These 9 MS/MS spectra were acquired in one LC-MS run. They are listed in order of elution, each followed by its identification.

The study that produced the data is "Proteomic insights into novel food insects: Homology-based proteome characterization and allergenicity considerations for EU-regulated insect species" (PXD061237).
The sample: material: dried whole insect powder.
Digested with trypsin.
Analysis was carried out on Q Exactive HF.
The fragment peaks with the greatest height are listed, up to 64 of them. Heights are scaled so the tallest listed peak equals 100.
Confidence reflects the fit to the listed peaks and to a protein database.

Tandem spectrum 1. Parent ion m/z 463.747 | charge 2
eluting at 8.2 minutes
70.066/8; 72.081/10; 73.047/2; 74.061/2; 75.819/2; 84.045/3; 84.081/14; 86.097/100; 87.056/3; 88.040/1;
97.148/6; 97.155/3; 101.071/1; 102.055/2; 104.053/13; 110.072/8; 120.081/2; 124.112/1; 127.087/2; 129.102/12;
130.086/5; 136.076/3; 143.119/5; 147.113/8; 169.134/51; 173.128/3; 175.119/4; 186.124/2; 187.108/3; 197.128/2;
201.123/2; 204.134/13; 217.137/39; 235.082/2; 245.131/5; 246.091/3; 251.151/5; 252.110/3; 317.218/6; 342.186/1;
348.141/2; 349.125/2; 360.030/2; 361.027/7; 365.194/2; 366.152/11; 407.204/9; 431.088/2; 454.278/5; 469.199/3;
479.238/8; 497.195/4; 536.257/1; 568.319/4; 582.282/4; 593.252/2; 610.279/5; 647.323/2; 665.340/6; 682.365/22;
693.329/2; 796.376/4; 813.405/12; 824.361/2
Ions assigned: 147.113 y1 | 204.134 y2 | 317.218 y3 | 454.278 y4 | 568.319 y5 | 682.365 y6 | 813.405 y7 | 407.204 y7^2 | 245.131 b2 | 610.279 b5 | 129.102 y1-H2O | 130.086 y1-NH3 | 186.124 y2-H2O | 187.108 y2-NH3 | 665.340 y6-NH3 | 796.376 y7-NH3 | 593.252 b5-NH3 | 217.137 a2 | 582.282 a5 | 246.091 internal-MN | 251.151 internal-HL | 252.110 internal-NH | 365.194 internal-NHL | 366.152 internal-NNH | 479.238 internal-NNHL | 497.195 internal-MNNH | 84.081 K-NH3 immonium | 86.097 L/I immonium | 87.056 N immonium | 104.053 M immonium | 110.072 H immonium
Peptide matches:
- LMNNHLGK, 0.99
Formula: C39H67N13O11S; Share of listed intensity explained: 71%; Backbone bonds with an ion: 7 of 7; Order not fixed by the main ion series: none

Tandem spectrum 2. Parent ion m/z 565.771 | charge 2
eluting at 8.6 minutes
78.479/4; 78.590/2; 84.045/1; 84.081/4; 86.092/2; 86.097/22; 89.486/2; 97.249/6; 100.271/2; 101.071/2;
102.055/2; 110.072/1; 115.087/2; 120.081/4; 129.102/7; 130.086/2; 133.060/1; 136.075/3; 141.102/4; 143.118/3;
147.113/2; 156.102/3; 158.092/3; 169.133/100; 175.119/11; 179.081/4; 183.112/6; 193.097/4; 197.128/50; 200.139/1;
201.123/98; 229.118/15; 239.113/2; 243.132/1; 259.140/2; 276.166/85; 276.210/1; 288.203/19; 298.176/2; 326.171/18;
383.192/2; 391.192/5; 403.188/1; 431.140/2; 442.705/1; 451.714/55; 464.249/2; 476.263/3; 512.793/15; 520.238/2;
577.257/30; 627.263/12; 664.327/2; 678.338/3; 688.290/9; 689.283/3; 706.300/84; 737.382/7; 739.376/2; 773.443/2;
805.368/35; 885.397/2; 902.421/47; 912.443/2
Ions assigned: 175.119 y1 | 276.166 y2 | 391.192 y3 | 520.238 y4 | 577.257 y5 | 706.300 y6 | 805.368 y7 | 403.188 y7^2 | 902.421 y8 | 451.714 y8^2 | 229.118 b2 | 326.171 b3 | 158.092 y1-NH3 | 259.140 y2-NH3 | 688.290 y6-H2O | 885.397 y8-NH3 | 442.705 y8-H2O^2 | 201.123 a2 | 298.176 a3 | 169.133 internal-PV-CO | 197.128 internal-PV | 383.192 internal-PVEG | 431.140 internal-EGED | 627.263 internal-PVEGED | 84.045 E-H2O immonium | 86.097 L/I immonium | 102.055 E immonium
Peptide matches:
- DIPVEGEDTR, 0.99
Formula: C46H75N13O20; Share of listed intensity explained: 84%; Backbone bonds with an ion: 8 of 9; Order not fixed by the main ion series: D1-I2

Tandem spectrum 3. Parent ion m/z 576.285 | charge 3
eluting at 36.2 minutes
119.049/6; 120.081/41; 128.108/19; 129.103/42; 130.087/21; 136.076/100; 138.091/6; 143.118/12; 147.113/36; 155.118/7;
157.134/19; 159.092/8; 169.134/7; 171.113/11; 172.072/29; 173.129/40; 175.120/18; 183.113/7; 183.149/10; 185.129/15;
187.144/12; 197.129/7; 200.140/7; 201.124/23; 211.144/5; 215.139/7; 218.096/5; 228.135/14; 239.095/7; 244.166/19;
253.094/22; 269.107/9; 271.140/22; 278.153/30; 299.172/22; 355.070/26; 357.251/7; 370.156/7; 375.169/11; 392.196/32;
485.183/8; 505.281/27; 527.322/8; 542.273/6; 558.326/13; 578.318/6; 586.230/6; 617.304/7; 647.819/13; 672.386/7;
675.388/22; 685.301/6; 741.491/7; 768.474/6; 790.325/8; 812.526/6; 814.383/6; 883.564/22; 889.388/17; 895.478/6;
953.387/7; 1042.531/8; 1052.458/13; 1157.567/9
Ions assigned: 147.113 y1 | 278.153 y2 | 392.196 y3 | 505.281 y4 | 675.388 y6 | 895.478 y8 | 1042.531 y9 | 1157.567 y10 | 647.819 y11^2 | 814.383 y14^2 | 201.124 b2 | 685.301 b6 | 889.388 b8 | 1052.458 b9 | 129.103 y1-H2O | 130.087 y1-NH3 | 375.169 y3-NH3 | 183.113 b2-H2O | 173.129 a2 | 143.118 internal-VA-CO | 157.134 internal-AL-CO | 171.113 internal-VA | 185.129 internal-AL | 200.140 internal-LN-CO | 228.135 internal-LN | 253.094 internal-HD | 269.107 internal-MH | 299.172 internal-ALN | 370.156 internal-TMH | 485.183 internal-TMHD | 120.081 F immonium | 136.076 Y immonium
Peptide matches:
- VTTMHDFGYVALNMK, 0.99
Formula: C77H119N19O22S2; Share of listed intensity explained: 66%; Backbone bonds with an ion: 12 of 14; Order not fixed by the main ion series: T3-M4, V10-A11

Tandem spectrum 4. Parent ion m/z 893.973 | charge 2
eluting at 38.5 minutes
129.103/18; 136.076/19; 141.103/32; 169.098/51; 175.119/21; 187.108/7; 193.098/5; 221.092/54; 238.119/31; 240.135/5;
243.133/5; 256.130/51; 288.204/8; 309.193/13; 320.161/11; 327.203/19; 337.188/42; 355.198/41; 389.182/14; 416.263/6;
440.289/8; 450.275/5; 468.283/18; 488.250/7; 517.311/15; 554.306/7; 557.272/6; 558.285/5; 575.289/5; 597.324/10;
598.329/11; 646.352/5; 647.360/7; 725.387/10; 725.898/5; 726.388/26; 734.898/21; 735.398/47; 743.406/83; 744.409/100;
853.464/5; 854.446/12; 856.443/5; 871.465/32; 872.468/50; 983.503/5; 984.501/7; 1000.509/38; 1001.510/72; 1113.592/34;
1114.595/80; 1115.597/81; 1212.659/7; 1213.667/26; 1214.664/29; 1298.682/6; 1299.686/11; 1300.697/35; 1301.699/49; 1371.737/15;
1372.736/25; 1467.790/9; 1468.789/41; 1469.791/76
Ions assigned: 175.119 y1 | 288.204 y2 | 416.263 y3 | 517.311 y4 | 646.352 y5 | 743.406 y6 | 871.465 y7 | 1000.509 y8 | 1113.592 y9 | 1212.659 y10 | 1299.686 y11 | 1467.790 y13 | 221.092 b2 | 320.161 b3 | 488.250 b5 | 575.289 b6 | 854.446 y7-NH3 | 557.272 b6-H2O | 193.098 a2 | 238.119 internal-PAS-H2O | 256.130 internal-PAS | 355.198 internal-VPAS | 468.283 internal-PASVL | 597.324 internal-PASVLE | 136.076 Y immonium
Peptide matches:
- YGVPASVLEQPETQLR, 0.99
Formula: C79H127N21O26; Share of listed intensity explained: 34%; Backbone bonds with an ion: 13 of 15; Order not fixed by the main ion series: Y1-G2, P4-A5

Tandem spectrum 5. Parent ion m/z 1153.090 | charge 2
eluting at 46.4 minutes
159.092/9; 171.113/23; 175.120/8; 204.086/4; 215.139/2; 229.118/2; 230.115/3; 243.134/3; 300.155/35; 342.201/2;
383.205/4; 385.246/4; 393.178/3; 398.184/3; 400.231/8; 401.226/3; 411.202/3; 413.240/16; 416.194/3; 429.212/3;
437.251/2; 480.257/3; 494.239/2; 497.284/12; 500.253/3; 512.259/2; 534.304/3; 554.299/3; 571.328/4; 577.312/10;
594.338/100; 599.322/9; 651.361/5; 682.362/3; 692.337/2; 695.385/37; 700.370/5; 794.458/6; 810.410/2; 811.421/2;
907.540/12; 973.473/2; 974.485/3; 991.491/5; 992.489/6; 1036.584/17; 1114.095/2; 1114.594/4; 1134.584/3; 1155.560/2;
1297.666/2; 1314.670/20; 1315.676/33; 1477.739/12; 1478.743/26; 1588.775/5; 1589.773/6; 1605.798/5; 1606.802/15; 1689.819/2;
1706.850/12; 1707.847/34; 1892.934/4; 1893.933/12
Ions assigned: 175.120 y1 | 400.231 y3 | 497.284 y4 | 594.338 y5 | 695.385 y6 | 794.458 y7 | 907.540 y8 | 1036.584 y9 | 1314.670 y11 | 1477.739 y12 | 1605.798 y13 | 1706.850 y14 | 1892.934 y15 | 171.113 b2 | 300.155 b3 | 413.240 b4 | 599.322 b5 | 700.370 b6 | 991.491 b8 | 383.205 y3-NH3 | 480.257 y4-NH3 | 577.312 y5-NH3 | 1134.584 y10-NH3 | 1588.775 y13-NH3 | 1689.819 y14-NH3 | 682.362 b6-H2O | 810.410 b7-H2O | 973.473 b8-H2O | 385.246 a4 | 571.328 a5 | 215.139 internal-EL-CO | 229.118 internal-VE | 230.115 internal-TQ | 243.134 internal-EL | 342.201 internal-VEL | 393.178 internal-TQY | 398.184 internal-WTQ-H2O | 411.202 internal-ELW-H2O | 416.194 internal-WTQ | 429.212 internal-ELW | 159.092 W immonium | 974.485 b8-H2O 13C | 992.489 b8 13C | 1589.773 y13-NH3 13C
Peptide matches:
- AVELWTQYYDELVTPPPQR, 0.99
Formula: C107H157N25O32; Share of listed intensity explained: 73%; Backbone bonds with an ion: 15 of 18; Order not fixed by the main ion series: A1-V2, Y9-D10, P17-Q18

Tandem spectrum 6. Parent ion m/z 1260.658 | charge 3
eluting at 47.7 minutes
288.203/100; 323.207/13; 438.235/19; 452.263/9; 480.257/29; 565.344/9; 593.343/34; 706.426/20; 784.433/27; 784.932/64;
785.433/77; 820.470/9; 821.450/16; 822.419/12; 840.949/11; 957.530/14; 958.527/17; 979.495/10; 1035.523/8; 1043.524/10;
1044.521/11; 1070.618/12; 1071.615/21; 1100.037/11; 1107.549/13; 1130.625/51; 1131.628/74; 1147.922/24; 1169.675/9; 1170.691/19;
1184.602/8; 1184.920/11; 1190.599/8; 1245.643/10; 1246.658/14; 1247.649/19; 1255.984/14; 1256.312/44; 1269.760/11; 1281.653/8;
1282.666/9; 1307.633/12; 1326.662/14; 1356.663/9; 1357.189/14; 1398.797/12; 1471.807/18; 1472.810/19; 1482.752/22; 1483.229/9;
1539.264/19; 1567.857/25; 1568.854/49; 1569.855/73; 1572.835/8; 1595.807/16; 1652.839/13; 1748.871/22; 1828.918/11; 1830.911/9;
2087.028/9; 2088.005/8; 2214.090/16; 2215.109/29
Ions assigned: 288.203 y2 | 1130.625 y10 | 1245.643 y11 | 1567.857 y14 | 784.433 y14^2 | 480.257 b4 | 593.343 b5 | 706.426 b6 | 820.470 b7 | 957.530 b8 | 1070.618 b9 | 1169.675 b10 | 452.263 a4 | 565.344 a5 | 323.207 internal-PPK | 438.235 internal-PPKD | 958.527 b8 13C
Peptide matches:
- TLQHLINHIVVEGEEDEQQPPKDPLVSMVTDLR, 0.90
Formula: C164H267N45O55S; Share of listed intensity explained: 30%; Backbone bonds with an ion: 11 of 32; Order not fixed by the main ion series: T1-H4, V11-Q19, P20-K22, P24-D31, L32-R33

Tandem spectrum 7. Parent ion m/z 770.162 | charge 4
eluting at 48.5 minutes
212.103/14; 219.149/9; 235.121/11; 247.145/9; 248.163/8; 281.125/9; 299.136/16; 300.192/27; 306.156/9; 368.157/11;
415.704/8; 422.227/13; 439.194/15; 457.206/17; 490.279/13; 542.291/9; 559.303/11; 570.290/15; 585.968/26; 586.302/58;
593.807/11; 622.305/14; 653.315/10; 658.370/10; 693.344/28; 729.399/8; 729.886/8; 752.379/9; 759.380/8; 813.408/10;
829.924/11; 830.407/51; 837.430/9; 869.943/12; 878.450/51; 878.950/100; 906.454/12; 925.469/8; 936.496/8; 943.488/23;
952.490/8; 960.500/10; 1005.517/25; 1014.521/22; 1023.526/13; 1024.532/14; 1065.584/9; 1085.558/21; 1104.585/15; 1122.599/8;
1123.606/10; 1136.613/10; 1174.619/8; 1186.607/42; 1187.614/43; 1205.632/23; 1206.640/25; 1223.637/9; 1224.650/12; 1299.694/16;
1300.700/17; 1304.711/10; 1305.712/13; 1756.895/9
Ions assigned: 248.163 y2 | 422.227 y4 | 622.305 y6 | 693.344 y7 | 830.407 y8 | 415.704 y8^2 | 943.488 y9 | 1014.521 y10 | 1085.558 y11 | 1186.607 y12 | 593.807 y12^2 | 1299.694 y13 | 829.924 y18^2 | 878.450 y19^2 | 585.968 y19^3 | 300.192 b3 | 952.490 b9 | 1065.584 b10 | 1136.613 b11 | 1223.637 b12 | 925.469 y9-H2O | 869.943 y19-NH3^2 | 1205.632 b12-H2O | 1304.711 b13-H2O | 729.886 b15-H2O^2 | 212.103 internal-PGG | 219.149 internal-VF-CO | 235.121 internal-PH | 247.145 internal-VF | 299.136 internal-PGGS | 306.156 internal-APH | 457.206 internal-PGGSSA | 490.279 internal-PHALA | 878.950 y19^2 13C | 1187.614 y12 13C | 1206.640 b12-H2O 13C | 1224.650 b12 13C | 1300.700 y13 13C | 1305.712 b13-H2O 13C
Peptide matches:
- SIVFEAPHALASVPGGSSAITAALHAAESSTK, 0.99
Formula: C135H217N37O45; Share of listed intensity explained: 71%; Backbone bonds with an ion: 17 of 31; Order not fixed by the main ion series: S1-V3, F4-A9, G15-A19, A27-E28, T31-K32

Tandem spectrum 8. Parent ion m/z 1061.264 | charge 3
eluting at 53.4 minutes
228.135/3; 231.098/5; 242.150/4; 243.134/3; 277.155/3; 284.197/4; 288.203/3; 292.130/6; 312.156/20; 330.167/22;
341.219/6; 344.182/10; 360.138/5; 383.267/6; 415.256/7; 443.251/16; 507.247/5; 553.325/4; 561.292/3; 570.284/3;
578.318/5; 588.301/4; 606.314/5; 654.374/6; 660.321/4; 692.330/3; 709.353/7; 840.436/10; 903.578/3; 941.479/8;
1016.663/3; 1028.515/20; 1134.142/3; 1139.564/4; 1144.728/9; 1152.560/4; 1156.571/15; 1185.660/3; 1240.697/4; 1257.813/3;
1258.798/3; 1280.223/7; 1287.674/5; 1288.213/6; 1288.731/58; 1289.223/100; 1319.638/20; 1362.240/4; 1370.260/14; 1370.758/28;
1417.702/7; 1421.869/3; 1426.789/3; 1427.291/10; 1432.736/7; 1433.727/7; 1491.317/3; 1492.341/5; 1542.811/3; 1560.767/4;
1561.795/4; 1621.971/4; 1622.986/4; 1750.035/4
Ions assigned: 288.203 y2 | 553.325 y4 | 654.374 y5 | 840.436 y7 | 941.479 y8 | 1028.515 y9 | 1156.571 y10 | 1319.638 y11 | 660.321 y11^2 | 1432.736 y12 | 1560.767 y13 | 1288.731 y22^2 | 1370.260 y23^2 | 1426.789 y24^2 | 1491.317 y25^2 | 330.167 b3 | 443.251 b4 | 606.314 b5 | 1185.660 b10 | 1621.971 b14 | 1750.035 b15 | 570.284 y10-NH3^2 | 1280.223 y22-NH3^2 | 312.156 b3-H2O | 588.301 b5-H2O | 415.256 a4 | 578.318 a5 | 231.098 internal-TE | 242.150 internal-IQ | 243.134 internal-EL | 277.155 internal-LY | 292.130 internal-YQ | 344.182 internal-TEL | 507.247 internal-TELY | 1289.223 y22^2 13C | 1370.758 y23^2 13C | 1427.291 y24^2 13C | 1433.727 y12 13C | 1622.986 b14 13C
Peptide matches:
- VTELYPNVLRPLLIQIYQSTGETHQIR, 0.99
Formula: C144H233N39O42; Share of listed intensity explained: 81%; Backbone bonds with an ion: 15 of 26; Order not fixed by the main ion series: V1-T2, P6-R10, P11-I14, G21-E22, H24-Q25, I26-R27

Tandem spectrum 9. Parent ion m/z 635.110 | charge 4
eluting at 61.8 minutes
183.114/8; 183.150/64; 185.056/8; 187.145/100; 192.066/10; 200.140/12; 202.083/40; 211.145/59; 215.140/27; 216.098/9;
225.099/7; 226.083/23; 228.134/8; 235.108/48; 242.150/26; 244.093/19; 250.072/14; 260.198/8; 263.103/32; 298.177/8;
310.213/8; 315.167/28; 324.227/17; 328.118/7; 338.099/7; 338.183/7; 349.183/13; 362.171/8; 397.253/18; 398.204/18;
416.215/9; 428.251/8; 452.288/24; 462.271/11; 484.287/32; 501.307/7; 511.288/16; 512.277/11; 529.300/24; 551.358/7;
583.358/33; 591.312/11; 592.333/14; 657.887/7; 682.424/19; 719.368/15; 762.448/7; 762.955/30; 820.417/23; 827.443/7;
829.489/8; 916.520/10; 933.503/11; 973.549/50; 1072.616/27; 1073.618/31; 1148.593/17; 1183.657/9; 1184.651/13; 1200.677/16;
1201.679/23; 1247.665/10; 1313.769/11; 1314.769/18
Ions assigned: 260.198 y2 | 397.253 y3 | 484.287 y4 | 583.358 y5 | 682.424 y6 | 829.489 y7 | 916.520 y8 | 973.549 y9 | 1072.616 y10 | 1200.677 y11 | 1313.769 y12 | 762.448 y14^2 | 215.140 b2 | 416.215 b4 | 529.300 b5 | 1183.657 y11-NH3 | 592.333 y11-NH3^2 | 398.204 b4-H2O | 511.288 b5-H2O | 512.277 b5-NH3 | 187.145 a2 | 501.307 a5 | 315.167 internal-ISN | 324.227 internal-PII | 338.183 internal-SHL | 428.251 internal-ISNL | 452.288 internal-PIIQ | 551.358 internal-PIIQV | 1073.618 y10 13C | 1184.651 y11-NH3 13C
Peptide matches:
- TISNLLENEPIIQVGSFVVSHLK, 0.99
Formula: C115H189N29O35; Share of listed intensity explained: 50%; Backbone bonds with an ion: 15 of 22; Order not fixed by the main ion series: T1-I2, S3-N4, L6-E9, P10-I11, L22-K23
Probable second peptide in the scan: DFVSPIVSQLTQELSSR, 3+, precursor 636.00. Ions: 263.103 b2 | 349.183 y3 | 362.171 b3 | 462.271 y4 | 591.312 y5 | 719.368 y6 | 820.417 y7 | 933.503 y8 | 1148.593 y10 | 1247.665 y11